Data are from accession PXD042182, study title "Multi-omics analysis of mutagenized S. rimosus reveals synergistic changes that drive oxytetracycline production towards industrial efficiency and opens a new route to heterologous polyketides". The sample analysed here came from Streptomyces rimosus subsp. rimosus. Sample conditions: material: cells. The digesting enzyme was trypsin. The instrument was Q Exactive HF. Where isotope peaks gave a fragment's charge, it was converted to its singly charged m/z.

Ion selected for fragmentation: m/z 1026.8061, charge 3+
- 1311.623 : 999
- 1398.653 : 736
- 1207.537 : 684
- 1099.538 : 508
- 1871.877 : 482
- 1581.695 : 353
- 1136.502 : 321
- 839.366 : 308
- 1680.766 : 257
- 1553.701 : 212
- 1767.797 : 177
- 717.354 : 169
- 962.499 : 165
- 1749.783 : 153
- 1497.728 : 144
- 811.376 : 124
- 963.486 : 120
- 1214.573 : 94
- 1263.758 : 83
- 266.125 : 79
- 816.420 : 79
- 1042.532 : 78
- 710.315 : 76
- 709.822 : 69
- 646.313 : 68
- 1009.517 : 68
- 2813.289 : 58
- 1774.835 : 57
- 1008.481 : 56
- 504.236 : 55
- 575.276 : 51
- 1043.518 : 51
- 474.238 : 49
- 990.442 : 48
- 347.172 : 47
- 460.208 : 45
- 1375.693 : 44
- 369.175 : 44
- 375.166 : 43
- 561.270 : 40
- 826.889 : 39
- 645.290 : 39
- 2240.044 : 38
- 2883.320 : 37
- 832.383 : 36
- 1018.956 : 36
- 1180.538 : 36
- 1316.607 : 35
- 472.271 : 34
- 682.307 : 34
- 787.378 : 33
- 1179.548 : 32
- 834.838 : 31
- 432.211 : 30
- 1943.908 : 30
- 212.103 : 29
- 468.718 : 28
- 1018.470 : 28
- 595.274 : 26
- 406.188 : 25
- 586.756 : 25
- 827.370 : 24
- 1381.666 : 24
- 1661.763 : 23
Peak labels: y13 1311.623 | y14 1398.653 | b14 1207.537 | y11 1099.538 | y19 1871.877 | b18 1581.695 | b13 1136.502 | b10 839.366 | b19 1680.766 | a18 1553.701 | b20 1767.797 | y7 717.354 | b20-H2O 1749.783 | y15 1497.728 | a10 811.376 | y12 1214.573 | b3 266.125 | y8 816.420 | y10 1042.532 | b17++ 709.822 | y6 646.313 | y30 2813.289 | y18 1774.835 | y4 504.236 | y5 575.276 | internal PGGYV 474.238 | b22++ 990.442 | b5 460.208 | internal PAEA 369.175 | internal PGGY 375.166 | internal PGGYVS 561.270 | b8 645.290 | y23 2240.044 | b23++ 1018.956 | y24-NH3++ 1180.538 | a14 1179.548 | a5 432.211 | internal PGG 212.103 | b11++ 468.718 | b14-H2O++ 595.274
Leading candidate: GHAGHGGAGHPAEAPGGYVSPDGPEVAAAEAER
Conf.: 99%
Modifications: none; Chemical formula: C130H192N42O46; Monoisotopic mass: 3077.3976 Da; Precursor mass error: -0.4 ppm; Intensity explained: 85%; Protein's organism: Streptomyces rimosus; Precursor neutral mass: 3077.396 Da